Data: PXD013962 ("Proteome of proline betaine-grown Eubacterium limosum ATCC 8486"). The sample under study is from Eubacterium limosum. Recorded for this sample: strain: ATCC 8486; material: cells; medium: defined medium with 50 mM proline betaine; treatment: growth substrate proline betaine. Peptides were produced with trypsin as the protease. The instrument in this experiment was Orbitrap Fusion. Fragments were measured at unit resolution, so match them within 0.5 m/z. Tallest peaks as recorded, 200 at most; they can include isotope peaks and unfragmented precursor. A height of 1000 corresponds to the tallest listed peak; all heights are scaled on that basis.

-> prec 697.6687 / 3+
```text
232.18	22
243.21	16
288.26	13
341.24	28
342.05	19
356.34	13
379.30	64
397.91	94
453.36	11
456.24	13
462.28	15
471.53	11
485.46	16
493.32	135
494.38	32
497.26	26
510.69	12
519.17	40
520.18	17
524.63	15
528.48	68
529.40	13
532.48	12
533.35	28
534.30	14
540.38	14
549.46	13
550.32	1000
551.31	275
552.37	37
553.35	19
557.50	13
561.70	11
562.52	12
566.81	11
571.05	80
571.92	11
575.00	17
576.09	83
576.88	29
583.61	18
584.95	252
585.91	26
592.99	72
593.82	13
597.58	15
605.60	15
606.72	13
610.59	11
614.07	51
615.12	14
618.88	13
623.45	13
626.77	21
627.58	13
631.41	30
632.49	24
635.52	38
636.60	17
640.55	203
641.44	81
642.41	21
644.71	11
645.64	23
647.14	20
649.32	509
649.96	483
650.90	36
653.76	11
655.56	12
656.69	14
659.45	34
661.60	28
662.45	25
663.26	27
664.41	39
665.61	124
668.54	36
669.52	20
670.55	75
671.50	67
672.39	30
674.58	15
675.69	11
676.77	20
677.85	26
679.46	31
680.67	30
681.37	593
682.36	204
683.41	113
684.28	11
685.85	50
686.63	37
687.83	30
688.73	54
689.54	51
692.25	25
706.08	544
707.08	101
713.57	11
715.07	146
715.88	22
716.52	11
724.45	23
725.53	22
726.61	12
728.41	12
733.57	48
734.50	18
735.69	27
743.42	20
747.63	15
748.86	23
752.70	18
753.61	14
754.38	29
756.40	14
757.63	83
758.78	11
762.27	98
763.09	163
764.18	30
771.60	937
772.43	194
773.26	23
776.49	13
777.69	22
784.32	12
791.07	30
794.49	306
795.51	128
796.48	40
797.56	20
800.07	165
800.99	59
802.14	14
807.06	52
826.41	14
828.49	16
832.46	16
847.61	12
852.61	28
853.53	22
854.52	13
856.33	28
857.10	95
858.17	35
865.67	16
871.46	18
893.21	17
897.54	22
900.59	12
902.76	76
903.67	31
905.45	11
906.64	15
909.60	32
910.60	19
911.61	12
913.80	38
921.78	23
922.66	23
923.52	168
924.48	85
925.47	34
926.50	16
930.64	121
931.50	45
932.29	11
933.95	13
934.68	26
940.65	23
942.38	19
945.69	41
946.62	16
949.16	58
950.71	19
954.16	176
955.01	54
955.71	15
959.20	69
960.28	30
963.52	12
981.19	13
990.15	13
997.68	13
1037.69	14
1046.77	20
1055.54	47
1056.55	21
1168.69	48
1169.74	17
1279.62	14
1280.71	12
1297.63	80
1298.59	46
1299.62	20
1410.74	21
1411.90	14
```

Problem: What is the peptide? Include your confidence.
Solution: LASGRPDENDLEIMGNFGR (prob. 0.99)

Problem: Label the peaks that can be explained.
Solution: 232.18 is y2+, 379.30 is y3+, 397.91 is y7++, 493.32 is y4+, 494.38 is y4+ iso1, 533.35 is y5-NH3+, 550.32 is y5+, 551.31 is y5+ iso1, 576.09 is b11-H2O++ or y10++, 584.95 is b11++, 640.55 is b12-H2O++, 649.32 is b12++, 681.37 is y6+, 682.36 is y6+ iso1, 706.08 is b13++, 771.60 is b14++, 794.49 is y7+, 795.51 is y7+ iso1, 800.07 is b15++, 857.10 is b16++, 923.52 is y8+, 924.48 is y8+ iso1, 930.64 is b17++, 954.16 is y17++, 1055.54 is b10+, 1056.55 is b10+ iso1, 1168.69 is b11+, 1169.74 is b11+ iso1, 1297.63 is b12+, 1298.59 is b12+ iso1, 1410.74 is b13+, 1411.90 is b13+ iso1

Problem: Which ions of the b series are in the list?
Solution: b10, b11, b12, b13, b14, b15, b16 and b17.

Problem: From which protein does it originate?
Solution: EFR1 family ferrodoxin (B2M23_19740, A0AAC9W5A0), residues 127 to 145.

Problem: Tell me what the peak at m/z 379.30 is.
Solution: For m/z 379.30, the assignment is y3+: the last 3 residues (FGR), charge 1+.